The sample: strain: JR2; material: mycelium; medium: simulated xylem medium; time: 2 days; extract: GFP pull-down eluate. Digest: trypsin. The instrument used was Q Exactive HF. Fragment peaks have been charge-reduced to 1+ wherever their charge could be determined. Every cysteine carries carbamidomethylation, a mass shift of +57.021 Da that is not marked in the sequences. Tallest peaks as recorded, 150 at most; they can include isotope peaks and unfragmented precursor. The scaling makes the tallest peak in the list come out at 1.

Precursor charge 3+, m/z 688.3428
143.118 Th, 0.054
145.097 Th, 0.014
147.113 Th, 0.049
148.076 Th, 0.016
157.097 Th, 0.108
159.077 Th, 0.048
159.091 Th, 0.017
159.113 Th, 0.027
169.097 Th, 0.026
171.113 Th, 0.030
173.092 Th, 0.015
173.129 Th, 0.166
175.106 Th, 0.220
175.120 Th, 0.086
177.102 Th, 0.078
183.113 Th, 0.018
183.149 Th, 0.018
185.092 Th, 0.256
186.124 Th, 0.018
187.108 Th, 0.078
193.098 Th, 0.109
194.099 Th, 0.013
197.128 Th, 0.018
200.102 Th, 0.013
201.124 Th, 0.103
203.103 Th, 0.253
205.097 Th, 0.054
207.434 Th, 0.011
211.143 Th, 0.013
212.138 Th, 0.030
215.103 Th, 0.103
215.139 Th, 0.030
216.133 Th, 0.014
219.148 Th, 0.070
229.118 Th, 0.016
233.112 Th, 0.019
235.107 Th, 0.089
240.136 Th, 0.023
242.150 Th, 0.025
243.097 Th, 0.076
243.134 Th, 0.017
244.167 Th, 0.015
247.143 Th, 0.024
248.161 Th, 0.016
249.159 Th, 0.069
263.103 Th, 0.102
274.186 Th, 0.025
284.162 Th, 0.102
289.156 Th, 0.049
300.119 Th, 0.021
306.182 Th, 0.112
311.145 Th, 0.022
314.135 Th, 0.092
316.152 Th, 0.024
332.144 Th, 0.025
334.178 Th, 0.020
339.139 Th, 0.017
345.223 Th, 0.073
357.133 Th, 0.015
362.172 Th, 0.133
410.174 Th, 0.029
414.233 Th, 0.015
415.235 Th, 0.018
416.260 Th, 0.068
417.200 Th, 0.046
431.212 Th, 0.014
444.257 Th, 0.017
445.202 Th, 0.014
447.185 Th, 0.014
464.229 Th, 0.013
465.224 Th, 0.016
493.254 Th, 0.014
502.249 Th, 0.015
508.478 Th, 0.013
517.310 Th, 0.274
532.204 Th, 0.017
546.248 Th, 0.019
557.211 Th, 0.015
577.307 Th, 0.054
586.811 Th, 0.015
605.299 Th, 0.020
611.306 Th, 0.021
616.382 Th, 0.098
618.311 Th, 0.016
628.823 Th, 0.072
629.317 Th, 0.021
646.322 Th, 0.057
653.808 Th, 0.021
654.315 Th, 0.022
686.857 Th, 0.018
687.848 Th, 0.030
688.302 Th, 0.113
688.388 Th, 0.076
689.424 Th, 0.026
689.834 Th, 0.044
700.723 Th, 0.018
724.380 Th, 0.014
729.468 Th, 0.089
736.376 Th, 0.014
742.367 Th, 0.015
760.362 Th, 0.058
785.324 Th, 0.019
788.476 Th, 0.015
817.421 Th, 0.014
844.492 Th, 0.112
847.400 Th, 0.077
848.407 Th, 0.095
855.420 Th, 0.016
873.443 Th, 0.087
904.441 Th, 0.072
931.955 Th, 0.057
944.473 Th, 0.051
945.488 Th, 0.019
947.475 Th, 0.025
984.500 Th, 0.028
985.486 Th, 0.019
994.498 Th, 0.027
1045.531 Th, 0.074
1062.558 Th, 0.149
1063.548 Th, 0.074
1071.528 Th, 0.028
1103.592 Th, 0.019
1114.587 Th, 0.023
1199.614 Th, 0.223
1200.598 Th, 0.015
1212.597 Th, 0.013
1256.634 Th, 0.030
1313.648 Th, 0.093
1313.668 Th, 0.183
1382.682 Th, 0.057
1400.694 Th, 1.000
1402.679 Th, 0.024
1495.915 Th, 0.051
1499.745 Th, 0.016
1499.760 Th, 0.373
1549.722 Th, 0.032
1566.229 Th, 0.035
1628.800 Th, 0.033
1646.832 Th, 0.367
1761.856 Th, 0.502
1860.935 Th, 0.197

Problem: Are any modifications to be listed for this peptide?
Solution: Yes. Reportable: dioxidation on W11.

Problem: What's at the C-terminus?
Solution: Residue: arginine (R).

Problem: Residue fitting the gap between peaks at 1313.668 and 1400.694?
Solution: Spacing 87.026 -> serine (S), residue mass 87.032.

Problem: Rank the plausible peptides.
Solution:
- TTVDFVSGGHW(diox)DLVTAAVR [probable]

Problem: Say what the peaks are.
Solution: 175.120 (y1 +R); 274.186 (y2 +V); 345.223 (y3 +A); 416.260 (y4 +A); 517.310 (y5 +T); 616.382 (y6 +V); 729.468 (y7 +L); 844.492 (y8 +D); 1062.558 (y9 +W(diox)); 1199.614 (y10 +H); 1256.634 (y11 +G); 628.823 (y11++); 1313.668 (y12 +G); 1400.694 (y13 +S); 1499.760 (y14 +V); 1646.832 (y15 +F); 1761.856 (y16 +D); 1860.935 (y17 +V); 203.103 (b2 +TT); 417.200 (b4 +VD); 414.233 (y8-NH3++); 1045.531 (y9-NH3); 1382.682 (y13-H2O); 1628.800 (y15-H2O); 185.092 (b2-H2O); 284.162 (b3-H2O); 546.248 (b5-H2O); 175.106 (a2); 143.118 (AV-CO internal); 145.097 (TA-CO internal); 159.113 (VS-CO internal); 169.097 (VS-H2O internal); 171.113 (AV internal); 173.092 (TA internal); 173.129 (TV-CO internal); 183.113 (TV-H2O internal); 187.108 (VS internal); 201.124 (TV internal); 215.103 (VD internal); 219.148 (FV-CO internal); 229.118 (DL internal); 235.107 (DF-CO internal); 242.150 (AAV internal); 247.143 (FV internal); 263.103 (DF internal); 316.152 (TVD internal); 334.178 (FVS internal); 362.172 (VDF internal); 447.185 (W(diox)DL internal); 159.091 (W immonium)

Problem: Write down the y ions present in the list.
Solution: y1, y2, y3, y4, y5, y6, y7, y8, y9, y10, y11, y12, y13, y14, y15, y16 and y17.

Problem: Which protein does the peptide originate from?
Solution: SGNH hydrolase-type esterase domain-containing protein (BJF96_g9345, A0AA44WB57), residues 74 to 92 (not unique: other genes encoding it, 1).